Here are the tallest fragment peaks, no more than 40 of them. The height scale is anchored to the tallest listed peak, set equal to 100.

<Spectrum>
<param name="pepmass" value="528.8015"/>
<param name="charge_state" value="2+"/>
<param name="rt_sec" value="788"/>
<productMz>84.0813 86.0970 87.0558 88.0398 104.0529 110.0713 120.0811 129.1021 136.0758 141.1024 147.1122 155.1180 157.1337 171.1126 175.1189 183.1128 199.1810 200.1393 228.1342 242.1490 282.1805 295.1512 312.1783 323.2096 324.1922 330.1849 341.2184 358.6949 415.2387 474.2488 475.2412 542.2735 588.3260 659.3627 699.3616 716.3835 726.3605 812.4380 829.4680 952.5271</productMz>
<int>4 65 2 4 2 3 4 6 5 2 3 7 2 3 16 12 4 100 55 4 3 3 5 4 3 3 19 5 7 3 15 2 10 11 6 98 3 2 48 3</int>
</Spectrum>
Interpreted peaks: y1 +R at 175.1189 | y2 +H at 312.1783 | y3 +Y at 475.2412 | y4 +I at 588.3260 | y5 +A at 659.3627 | y5++ at 330.1849 | y6 +G at 716.3835 | y6++ at 358.6949 | y7 +I at 829.4680 | y7++ at 415.2387 | b2 +NL at 228.1342 | b3 +I at 341.2184 | y2-NH3 at 295.1512 | y6-NH3 at 699.3616 | y7-NH3 at 812.4380 | b3-H2O at 323.2096 | b3-NH3 at 324.1922 | a1 at 87.0558 | a2 at 200.1393 | internal IG at 171.1126 | internal IGA at 242.1490 | immonium L/I at 86.0970 | immonium H at 110.0713 | immonium Y at 136.0758
Call: NLIGAIYHR - almost certain
Modified residues: none; Formula: C48H77N15O12; Calculated mass: 1055.5876 Da; Error: +0.8 ppm; Matched intensity: 88%; Backbone bonds with an ion: 7 of 8; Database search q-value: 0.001; Precursor neutral mass: 1055.588 Da

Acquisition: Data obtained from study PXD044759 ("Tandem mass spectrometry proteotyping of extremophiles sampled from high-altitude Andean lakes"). Cells grown in liquid culture; proteins loaded on SP3 beads, reduced, alkylated and trypsin-digested; peptides analysed by shotgun LC-MS/MS on a Q Exactive HF. Conditions of this sample: organism: unclassified Chromatiaceae bacterium; strain: isolate SS13; material: cells. Protease: trypsin. MS/MS acquired on Q Exactive HF.